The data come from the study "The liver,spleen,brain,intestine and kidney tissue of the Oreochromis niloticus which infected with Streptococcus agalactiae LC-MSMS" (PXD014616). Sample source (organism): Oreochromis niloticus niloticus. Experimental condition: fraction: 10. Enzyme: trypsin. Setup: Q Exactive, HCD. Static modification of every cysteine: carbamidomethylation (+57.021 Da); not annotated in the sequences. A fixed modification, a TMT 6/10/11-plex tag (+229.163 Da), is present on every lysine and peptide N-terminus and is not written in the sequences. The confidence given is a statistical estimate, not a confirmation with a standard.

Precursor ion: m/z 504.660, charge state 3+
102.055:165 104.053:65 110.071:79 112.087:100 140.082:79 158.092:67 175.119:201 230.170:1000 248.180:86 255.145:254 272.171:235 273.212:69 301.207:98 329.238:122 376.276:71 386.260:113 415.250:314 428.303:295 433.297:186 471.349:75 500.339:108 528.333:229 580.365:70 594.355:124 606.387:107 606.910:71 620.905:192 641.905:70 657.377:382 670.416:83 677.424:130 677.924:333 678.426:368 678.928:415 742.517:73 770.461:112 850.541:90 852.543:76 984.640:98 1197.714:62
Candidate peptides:
* ANIEILKPR	secure, 99%
Modifications: only the fixed ones
Molecular formula: C63[13C]8H124N16[15N]2O17
Theoretical neutral mass: 1510.9601 Da
Matched intensity: 61%
Bonds covered: 7 of 8
Stretches of unproven order: L6-K7
Peak labels:
102.055:165 [imm. E] 104.053:65 [?] 110.071:79 [?] 112.087:100 [imm. R-NH3] 140.082:79 [?] 158.092:67 [y_1-NH3] 175.119:201 [y_1] 230.170:1000 [cleaved tag] 248.180:86 [?] 255.145:254 [y_2-NH3] 272.171:235 [y_2] 273.212:69 [a_1] 301.207:98 [b_1] 329.238:122 [?] 376.276:71 [?] 386.260:113 [?] 415.250:314 [b_2] 428.303:295 [y_5^2] 433.297:186 [?] 471.349:75 [internal LK] 500.339:108 [a_3] 528.333:229 [b_3] 580.365:70 [?] 594.355:124 [?] 606.387:107 [y_8^2] 606.910:71 [?] 620.905:192 [b_7^2] 641.905:70 [?] 657.377:382 [b_4] 670.416:83 [?] 677.424:130 [?] 677.924:333 [?] 678.426:368 [?] 678.928:415 [?] 742.517:73 [y_4] 770.461:112 [b_5] 850.541:90 [?] 852.543:76 [?] 984.640:98 [y_6] 1197.714:62 [?]